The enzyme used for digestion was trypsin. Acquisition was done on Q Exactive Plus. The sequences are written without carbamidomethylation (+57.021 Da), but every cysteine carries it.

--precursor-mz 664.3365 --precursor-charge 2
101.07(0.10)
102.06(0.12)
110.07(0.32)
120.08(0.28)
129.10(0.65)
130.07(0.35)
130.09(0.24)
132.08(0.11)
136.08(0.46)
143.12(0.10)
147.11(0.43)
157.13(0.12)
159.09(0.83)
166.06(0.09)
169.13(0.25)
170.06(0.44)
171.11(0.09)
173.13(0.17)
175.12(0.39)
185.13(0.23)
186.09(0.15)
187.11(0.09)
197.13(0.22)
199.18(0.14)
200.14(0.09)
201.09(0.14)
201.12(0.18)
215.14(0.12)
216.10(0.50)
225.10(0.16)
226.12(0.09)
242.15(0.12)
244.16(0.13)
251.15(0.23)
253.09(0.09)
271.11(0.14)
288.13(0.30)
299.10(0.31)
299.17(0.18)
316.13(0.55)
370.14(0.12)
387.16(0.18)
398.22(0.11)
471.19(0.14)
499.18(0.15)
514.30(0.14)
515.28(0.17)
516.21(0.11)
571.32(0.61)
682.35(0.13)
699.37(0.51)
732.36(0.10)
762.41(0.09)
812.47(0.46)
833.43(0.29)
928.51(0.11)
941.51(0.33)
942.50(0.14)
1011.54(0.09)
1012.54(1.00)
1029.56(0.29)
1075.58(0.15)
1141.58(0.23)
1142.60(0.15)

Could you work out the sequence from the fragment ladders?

Precursor m/z 664.3365, charge 2+, neutral mass 1326.658 Da.

With water plus a proton (19.018) as the starting point, the y ladder from the C-terminus reads:
y1 175.12: +156.10 = R
y ion 514.30: +339.18 = a stretch that the mass alone does not identify
y ion 571.32: +57.02 = G
y ion 699.37: +128.05 = Q
y ion 812.47: +113.10 = L/I
y ion 941.51: +129.04 = E
y ion 1012.54: +71.03 = A
y ion 1141.58: +129.04 = E
Last y ion to whole peptide (MH+): 186.09 = W

b ladder, read from the N-terminal end, beginning with a proton (1.007):
b2 316.13: +315.12 = perhaps E + W (order unknown)
b3 387.16: +71.03 = A
b4 516.21: +129.05 = E

Putting the steps together: WEAELQG<339.18>R. This is not a full sequence. Any L could be I.

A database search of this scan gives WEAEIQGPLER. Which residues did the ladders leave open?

339.18 = PLE (calculated 339.179)
Peptide mass: 1326.657 Da (calculated).

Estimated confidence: high, 99%
Annotated peaks: 1012.54 = y9, 159.09 = Imm-W, 571.32 = y5, 316.13 = b2, 699.37 = y6, 812.47 = y7, 175.12 = y1, 941.51 = y8, 288.13 = a2, 1141.58 = y10, 387.16 = b3, 299.17 = int. IQG, 514.30 = y4, 682.35 = y6-NH3, 102.06 = Imm-E, 398.22 = y7-NH3++, 516.21 = b4, 101.07 = Imm-Q